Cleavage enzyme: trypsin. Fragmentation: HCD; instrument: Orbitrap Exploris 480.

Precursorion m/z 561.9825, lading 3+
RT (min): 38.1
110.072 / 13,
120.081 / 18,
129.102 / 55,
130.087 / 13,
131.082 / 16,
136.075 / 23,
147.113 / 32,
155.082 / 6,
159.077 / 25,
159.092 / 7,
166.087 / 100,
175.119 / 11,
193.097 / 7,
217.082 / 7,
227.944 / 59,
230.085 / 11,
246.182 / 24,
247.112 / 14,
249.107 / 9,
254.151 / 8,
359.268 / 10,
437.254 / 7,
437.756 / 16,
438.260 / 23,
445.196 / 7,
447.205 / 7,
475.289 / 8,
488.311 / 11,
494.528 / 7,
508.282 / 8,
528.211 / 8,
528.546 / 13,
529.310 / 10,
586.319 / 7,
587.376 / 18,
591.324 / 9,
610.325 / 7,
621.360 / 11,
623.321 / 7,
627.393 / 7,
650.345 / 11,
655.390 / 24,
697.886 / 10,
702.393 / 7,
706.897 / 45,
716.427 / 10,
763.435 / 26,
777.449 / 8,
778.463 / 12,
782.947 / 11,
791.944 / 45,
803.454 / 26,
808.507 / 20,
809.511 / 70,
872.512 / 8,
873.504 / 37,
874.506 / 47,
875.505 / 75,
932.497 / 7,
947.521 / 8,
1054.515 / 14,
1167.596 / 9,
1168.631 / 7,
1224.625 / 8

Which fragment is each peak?
y1 +K = 147.113 | y2 +V = 246.182 | y3 +I = 359.268 | y4 +E = 488.311 | y5 +V = 587.376 | y6 +E = 716.427 | y7 +S = 803.454 | y8 +E = 932.497 | y12(2+) = 650.345 | y13(2+) +L = 706.897 | y14(2+) +I = 763.435 | y15(2+) +G = 791.944 | b2 +TG = 159.077 | b7 = 655.390 | y1-H2O = 129.102 | y1-NH3 = 130.087 | y13-H2O(2+) = 697.886 | y15-H2O(2+) = 782.947 | b3-H2O = 254.151 | a2 = 131.082 | a7 = 627.393 | ESEV internal = 445.196

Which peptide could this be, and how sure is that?
TGILRGGPESEVEIVK
Estimated confidence: very high, 99%